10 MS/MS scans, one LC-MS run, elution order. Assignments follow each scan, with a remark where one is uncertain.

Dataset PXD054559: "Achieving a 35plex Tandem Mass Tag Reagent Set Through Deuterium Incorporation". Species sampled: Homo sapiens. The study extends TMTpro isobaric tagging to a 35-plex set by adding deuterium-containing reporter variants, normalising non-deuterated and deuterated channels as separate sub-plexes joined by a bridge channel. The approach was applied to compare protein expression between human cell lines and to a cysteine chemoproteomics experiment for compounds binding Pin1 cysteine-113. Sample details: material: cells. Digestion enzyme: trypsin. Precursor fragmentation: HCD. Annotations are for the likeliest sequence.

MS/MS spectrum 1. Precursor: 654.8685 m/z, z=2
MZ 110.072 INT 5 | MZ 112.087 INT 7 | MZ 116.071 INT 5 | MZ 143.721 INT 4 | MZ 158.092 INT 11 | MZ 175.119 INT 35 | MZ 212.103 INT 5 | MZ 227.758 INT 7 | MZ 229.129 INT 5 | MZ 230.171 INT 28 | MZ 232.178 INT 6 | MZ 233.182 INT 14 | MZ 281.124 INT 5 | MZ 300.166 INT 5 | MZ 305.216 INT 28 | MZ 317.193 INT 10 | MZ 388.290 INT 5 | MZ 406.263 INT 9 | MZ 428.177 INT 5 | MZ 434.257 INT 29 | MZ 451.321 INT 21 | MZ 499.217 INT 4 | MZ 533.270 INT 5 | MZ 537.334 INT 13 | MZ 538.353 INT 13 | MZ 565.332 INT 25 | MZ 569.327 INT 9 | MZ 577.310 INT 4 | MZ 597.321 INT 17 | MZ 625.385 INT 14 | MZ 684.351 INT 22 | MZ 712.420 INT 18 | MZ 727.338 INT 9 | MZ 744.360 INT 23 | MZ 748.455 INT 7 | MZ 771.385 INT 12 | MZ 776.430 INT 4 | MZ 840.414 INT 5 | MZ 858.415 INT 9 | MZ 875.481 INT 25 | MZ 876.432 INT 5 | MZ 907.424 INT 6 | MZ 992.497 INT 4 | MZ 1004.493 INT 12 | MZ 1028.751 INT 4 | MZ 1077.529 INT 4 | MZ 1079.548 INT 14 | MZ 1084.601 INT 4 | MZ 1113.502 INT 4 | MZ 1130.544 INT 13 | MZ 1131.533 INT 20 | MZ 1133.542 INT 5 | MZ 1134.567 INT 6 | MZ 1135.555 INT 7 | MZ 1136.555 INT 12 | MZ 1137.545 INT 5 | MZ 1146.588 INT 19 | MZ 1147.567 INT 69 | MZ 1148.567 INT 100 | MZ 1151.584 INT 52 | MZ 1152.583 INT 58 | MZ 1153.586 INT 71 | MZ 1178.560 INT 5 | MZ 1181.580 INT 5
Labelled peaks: -
Candidates: not identified

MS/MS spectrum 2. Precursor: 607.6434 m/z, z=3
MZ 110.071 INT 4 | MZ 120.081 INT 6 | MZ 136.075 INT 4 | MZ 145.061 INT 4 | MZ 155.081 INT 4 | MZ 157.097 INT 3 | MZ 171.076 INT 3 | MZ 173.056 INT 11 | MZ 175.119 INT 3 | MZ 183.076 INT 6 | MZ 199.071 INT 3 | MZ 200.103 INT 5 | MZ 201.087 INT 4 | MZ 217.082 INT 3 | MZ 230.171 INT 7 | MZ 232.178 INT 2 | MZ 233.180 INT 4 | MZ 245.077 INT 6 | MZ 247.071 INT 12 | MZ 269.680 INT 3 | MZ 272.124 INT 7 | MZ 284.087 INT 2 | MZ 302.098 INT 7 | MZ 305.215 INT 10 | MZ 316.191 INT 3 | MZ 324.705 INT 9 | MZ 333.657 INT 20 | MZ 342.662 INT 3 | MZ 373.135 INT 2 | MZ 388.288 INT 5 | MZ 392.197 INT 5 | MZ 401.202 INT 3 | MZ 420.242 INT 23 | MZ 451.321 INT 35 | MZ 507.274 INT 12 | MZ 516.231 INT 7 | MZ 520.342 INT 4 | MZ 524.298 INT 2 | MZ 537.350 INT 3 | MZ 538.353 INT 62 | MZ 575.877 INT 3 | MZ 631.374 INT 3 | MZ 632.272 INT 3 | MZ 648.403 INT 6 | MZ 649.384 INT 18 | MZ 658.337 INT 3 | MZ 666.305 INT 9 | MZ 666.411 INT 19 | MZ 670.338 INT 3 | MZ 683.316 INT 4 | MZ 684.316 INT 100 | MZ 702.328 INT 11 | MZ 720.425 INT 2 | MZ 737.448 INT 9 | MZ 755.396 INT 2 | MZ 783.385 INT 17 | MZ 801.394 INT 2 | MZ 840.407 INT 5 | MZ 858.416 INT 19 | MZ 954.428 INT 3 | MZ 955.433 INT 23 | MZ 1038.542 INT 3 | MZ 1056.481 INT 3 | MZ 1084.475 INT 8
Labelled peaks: -
Candidates: unassigned

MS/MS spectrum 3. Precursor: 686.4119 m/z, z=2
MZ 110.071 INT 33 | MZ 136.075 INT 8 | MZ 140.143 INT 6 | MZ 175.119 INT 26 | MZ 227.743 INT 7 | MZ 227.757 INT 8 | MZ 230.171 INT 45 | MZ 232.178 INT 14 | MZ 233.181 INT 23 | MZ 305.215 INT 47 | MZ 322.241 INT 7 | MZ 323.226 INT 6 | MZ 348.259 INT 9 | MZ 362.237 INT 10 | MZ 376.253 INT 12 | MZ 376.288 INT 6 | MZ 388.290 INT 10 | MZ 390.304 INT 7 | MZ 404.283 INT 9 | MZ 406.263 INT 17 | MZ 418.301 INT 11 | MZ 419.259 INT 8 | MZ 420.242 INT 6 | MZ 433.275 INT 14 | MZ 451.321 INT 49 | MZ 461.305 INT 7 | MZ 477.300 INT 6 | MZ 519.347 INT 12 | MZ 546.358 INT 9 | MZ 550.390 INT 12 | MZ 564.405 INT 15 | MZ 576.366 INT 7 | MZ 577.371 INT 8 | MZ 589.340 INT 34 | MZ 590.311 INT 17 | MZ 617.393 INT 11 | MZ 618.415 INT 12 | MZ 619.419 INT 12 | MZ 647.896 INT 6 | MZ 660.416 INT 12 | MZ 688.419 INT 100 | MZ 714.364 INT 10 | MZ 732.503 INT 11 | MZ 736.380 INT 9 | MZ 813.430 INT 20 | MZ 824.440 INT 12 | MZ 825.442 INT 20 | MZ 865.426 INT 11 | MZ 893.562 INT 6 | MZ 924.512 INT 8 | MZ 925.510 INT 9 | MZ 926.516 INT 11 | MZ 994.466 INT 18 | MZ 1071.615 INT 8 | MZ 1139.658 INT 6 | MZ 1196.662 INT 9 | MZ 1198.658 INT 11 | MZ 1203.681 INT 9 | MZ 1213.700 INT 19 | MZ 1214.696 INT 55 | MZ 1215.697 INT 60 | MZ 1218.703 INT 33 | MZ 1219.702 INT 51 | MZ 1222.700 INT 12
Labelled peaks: -
Candidates: unassigned

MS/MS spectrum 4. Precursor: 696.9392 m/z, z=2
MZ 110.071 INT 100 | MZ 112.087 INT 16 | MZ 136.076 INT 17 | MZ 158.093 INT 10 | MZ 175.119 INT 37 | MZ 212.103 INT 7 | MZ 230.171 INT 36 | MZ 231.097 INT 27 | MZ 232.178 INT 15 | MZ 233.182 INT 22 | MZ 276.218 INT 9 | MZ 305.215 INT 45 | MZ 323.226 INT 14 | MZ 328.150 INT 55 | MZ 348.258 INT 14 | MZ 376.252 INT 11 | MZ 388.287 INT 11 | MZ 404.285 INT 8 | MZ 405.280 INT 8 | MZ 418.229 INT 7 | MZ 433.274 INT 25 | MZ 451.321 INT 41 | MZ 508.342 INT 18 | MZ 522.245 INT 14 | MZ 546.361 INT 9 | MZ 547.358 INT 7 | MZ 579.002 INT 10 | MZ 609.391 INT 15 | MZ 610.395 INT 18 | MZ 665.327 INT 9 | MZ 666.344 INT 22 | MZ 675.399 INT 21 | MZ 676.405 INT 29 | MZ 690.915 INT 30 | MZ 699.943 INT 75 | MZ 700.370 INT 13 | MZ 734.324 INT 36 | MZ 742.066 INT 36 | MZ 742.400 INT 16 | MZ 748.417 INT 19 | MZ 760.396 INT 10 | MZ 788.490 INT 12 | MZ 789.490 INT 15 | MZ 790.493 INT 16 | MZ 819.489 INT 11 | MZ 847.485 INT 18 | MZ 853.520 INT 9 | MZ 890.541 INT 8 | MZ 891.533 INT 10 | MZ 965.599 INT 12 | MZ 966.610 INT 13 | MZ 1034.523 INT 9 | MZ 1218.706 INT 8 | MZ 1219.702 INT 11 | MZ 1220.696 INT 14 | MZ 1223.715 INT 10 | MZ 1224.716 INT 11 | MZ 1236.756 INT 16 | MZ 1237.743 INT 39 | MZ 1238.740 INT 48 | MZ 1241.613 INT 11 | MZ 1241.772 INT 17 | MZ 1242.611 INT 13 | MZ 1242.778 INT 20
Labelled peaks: -
Candidates: no reliable match

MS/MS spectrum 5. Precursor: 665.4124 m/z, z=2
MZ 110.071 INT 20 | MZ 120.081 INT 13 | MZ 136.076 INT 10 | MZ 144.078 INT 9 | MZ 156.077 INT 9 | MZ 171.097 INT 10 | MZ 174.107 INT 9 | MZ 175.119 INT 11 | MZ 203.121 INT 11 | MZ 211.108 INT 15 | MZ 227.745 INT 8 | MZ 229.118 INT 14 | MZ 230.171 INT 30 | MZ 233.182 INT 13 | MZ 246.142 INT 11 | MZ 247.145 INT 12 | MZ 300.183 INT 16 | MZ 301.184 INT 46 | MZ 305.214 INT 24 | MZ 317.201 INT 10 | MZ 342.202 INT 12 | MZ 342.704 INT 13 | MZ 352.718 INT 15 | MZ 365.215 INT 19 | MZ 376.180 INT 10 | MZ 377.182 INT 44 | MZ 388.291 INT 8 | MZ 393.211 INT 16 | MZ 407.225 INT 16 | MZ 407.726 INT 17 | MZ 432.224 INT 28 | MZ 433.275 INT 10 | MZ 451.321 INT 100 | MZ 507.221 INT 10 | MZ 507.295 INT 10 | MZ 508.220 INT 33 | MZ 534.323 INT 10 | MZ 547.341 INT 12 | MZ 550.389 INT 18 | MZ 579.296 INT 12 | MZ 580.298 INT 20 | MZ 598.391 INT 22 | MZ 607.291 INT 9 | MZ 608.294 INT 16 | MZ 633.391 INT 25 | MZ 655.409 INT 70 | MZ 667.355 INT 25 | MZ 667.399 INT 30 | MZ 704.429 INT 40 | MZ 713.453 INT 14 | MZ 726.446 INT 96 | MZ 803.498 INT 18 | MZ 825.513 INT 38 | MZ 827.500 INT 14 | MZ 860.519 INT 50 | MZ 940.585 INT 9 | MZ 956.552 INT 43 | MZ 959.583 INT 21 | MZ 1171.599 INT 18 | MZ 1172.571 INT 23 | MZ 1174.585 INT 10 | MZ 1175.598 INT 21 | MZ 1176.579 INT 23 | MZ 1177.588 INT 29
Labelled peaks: -
Candidates: no confident match

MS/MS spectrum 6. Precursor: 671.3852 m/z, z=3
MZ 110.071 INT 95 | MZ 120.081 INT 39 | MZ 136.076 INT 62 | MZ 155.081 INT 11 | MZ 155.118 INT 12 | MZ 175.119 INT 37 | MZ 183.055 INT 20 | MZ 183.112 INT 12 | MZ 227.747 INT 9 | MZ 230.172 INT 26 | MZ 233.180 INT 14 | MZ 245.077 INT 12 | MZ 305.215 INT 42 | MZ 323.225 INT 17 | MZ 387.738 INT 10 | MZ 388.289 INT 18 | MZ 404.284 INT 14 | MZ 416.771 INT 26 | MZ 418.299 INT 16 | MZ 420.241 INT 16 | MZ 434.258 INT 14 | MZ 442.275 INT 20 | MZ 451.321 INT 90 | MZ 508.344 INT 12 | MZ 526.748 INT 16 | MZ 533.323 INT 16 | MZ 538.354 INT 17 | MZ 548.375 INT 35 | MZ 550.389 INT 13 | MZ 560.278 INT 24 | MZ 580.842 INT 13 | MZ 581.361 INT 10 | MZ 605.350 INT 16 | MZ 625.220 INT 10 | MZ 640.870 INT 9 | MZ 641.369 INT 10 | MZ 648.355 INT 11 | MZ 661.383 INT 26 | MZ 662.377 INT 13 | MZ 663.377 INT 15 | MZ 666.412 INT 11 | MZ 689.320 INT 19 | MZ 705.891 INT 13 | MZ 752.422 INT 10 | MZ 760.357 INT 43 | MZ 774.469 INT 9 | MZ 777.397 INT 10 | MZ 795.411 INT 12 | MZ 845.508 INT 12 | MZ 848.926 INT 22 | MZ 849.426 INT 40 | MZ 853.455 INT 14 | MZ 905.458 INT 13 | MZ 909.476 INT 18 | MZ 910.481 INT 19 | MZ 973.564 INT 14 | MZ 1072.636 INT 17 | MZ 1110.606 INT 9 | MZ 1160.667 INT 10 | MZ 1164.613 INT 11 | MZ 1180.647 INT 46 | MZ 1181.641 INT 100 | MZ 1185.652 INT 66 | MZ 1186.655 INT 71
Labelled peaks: -
Candidates: no peptide assigned

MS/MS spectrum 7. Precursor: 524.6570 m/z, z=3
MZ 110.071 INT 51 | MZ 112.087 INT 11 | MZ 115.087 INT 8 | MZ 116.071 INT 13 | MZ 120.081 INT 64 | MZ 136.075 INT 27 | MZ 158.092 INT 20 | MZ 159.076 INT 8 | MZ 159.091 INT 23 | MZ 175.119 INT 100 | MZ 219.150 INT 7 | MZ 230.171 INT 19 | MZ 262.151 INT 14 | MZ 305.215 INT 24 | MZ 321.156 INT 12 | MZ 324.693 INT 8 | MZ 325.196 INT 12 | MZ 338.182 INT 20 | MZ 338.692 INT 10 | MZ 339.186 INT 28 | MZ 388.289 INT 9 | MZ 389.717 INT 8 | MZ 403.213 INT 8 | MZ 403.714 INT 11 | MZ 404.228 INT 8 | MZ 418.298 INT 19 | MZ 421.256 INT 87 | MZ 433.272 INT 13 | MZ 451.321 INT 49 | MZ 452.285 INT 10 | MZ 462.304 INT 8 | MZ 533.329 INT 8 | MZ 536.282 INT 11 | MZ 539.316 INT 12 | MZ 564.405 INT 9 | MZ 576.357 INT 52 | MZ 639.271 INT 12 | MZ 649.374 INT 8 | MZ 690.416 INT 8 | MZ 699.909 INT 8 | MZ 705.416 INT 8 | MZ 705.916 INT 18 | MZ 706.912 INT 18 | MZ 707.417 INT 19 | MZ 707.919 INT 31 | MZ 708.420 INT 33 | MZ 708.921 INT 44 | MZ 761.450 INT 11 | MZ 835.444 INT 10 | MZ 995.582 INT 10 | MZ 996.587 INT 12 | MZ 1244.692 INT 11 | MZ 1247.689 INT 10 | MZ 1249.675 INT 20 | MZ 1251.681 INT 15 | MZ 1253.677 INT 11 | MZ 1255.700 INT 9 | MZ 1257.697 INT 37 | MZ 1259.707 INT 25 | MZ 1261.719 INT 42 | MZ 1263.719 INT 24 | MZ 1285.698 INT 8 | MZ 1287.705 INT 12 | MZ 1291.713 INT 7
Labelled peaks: -
Candidates: unassigned

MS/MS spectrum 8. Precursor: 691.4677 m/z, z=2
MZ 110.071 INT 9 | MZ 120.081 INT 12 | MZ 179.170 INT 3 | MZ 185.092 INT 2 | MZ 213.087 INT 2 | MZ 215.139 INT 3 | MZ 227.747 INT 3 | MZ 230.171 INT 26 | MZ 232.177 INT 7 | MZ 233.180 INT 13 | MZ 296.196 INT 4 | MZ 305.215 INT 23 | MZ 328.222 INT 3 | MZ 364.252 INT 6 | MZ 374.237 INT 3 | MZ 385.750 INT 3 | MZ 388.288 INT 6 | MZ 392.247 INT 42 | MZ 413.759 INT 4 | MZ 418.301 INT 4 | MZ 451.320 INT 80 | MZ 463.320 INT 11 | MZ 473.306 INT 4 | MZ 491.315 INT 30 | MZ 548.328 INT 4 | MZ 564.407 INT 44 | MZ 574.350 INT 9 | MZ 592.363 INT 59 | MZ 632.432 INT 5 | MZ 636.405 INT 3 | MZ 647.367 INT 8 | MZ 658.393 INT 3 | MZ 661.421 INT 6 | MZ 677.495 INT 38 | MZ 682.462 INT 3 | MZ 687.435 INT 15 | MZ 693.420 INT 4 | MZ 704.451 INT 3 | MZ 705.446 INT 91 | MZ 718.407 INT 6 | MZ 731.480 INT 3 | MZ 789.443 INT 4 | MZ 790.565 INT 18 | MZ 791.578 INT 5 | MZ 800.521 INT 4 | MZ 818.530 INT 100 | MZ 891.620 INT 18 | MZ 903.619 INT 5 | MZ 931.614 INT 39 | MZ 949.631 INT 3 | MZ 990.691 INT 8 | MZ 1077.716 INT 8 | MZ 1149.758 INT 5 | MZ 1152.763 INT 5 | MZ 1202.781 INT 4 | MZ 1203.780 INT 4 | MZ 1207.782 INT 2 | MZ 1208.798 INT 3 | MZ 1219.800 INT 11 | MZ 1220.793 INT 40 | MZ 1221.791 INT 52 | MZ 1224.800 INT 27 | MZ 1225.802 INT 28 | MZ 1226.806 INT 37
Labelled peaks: y1 +K[+304.2071] 451.320 | y2 +I 564.407 | y3 +L 677.495 | y4 +L 790.565 | y5 +T 891.620 | y6 +V 990.691 | b1 +[+304.2071]-S 392.247 | b2 +V 491.315 | b3 +T 592.363 | b4 +L 705.446 | b5 +L 818.530 | b6 +I 931.614 | b2-H2O 473.306 | b3-H2O 574.350 | b4-H2O 687.435 | b5-H2O 800.521 | a1 364.252 | a2 463.320 | a6 903.619 | p-H2O++ 682.462 | int. TL 215.139 | int. TLL 328.222 | whole tag 305.215
Candidates:
1. [+304.2071]-SVTLLIK[+304.2071] | 0.85
Monoisotopic mass: 1380.9201 Da | Intensity explained: 63% | Protein: T-complex protein 1 subunit zeta (CCT6A, P40227)

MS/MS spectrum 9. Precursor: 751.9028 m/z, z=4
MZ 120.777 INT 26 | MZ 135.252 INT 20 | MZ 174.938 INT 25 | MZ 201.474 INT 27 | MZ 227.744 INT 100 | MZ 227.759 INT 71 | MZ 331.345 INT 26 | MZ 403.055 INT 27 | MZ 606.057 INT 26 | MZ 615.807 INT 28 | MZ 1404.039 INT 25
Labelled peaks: -
Candidates: none found

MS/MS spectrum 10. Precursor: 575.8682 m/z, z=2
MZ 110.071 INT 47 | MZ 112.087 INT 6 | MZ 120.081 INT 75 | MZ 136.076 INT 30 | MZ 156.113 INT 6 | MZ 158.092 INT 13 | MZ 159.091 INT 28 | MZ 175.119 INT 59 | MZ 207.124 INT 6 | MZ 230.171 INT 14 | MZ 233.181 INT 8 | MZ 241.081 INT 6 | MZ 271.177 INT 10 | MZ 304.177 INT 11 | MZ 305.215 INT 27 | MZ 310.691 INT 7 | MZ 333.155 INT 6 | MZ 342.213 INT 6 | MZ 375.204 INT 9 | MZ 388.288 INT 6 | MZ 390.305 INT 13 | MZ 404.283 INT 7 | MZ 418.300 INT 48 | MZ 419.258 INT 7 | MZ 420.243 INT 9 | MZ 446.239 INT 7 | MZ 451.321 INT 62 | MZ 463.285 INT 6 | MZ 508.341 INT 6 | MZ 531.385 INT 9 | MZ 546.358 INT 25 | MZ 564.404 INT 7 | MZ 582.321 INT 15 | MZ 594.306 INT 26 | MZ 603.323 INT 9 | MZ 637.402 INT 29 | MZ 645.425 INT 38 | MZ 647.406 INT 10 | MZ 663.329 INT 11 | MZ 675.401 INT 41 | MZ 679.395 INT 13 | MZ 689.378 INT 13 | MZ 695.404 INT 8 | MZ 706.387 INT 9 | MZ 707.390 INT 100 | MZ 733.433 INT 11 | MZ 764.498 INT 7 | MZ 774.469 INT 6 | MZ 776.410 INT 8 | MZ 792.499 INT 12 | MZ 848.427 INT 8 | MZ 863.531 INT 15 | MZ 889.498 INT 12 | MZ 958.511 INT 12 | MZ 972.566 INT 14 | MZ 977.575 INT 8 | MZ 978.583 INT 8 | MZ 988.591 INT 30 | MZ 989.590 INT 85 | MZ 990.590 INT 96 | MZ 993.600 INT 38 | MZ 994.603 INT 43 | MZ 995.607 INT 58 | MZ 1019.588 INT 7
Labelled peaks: y1 +R 175.119 | y6 733.433 | b1 +[+304.2071]-I 418.300 | b2 +Q 546.358 | b3 +V 645.425 | b4 +F 792.499 | y1-NH3 158.092 | y3-NH3 342.213 | a1 390.305 | a4 764.498 | int. QVF 375.204 | imm(R-NH3) 112.087 | imm(F) 120.081 | whole tag 305.215
Candidates:
1. [+304.2071]-IQVFLAR | 0.40
2. [+304.2071]-IQVFALR | 0.05